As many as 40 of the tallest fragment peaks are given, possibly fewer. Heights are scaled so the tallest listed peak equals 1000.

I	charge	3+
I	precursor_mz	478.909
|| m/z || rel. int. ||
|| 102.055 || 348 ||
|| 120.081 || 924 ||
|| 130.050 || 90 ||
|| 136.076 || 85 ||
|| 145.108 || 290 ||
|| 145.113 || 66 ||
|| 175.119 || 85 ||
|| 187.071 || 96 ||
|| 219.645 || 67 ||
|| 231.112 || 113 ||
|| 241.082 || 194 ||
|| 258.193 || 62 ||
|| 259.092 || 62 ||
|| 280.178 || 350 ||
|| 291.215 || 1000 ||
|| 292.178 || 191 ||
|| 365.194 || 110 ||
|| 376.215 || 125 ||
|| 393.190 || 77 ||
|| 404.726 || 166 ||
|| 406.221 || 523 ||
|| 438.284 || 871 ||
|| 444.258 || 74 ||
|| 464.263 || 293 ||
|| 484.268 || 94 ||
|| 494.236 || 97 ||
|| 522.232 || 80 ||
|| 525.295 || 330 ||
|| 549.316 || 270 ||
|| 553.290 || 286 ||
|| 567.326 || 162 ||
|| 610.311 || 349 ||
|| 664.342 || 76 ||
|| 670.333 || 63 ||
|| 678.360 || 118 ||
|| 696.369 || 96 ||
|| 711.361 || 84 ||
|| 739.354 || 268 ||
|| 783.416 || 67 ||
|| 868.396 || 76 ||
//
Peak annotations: 291.215 -> y_1, 120.081 -> F immonium, 438.284 -> y_2, 406.221 -> b_2, 610.311 -> b_4, 102.055 -> E immonium, 525.295 -> a_3, 145.108 -> cleaved tag, 553.290 -> b_3, 549.316 -> y_3-H2O, 739.354 -> b_5, 241.082 -> internal EE-H2O, 292.178 -> b_1, 567.326 -> y_3, 678.360 -> y_4-H2O, 187.071 -> internal GE, 696.369 -> y_4, 711.361 -> a_5, 868.396 -> b_6, 219.645 -> y_2^2, 259.092 -> internal EE
Peptide: [iTRAQ4plex]-FNFGEEEFK[iTRAQ4plex]
Reliability: 99%
PTMs: an iTRAQ 4-plex tag on the N-terminus and an iTRAQ 4-plex tag on K9 | Monoisotopic mass: 1433.7071 Da | Intensity explained: 75% | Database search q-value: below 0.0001 | Taxon: Mus musculus | Precursor neutral mass: 1433.705 Da

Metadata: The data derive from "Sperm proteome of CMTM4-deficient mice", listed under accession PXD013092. The origin of the sample is Mus musculus. Experimental condition: material: sperm; itraq mix: Cmtm4 knockout and wild type. The proteins underwent trypsin digestion. Measurements were performed with Q Exactive as the instrument.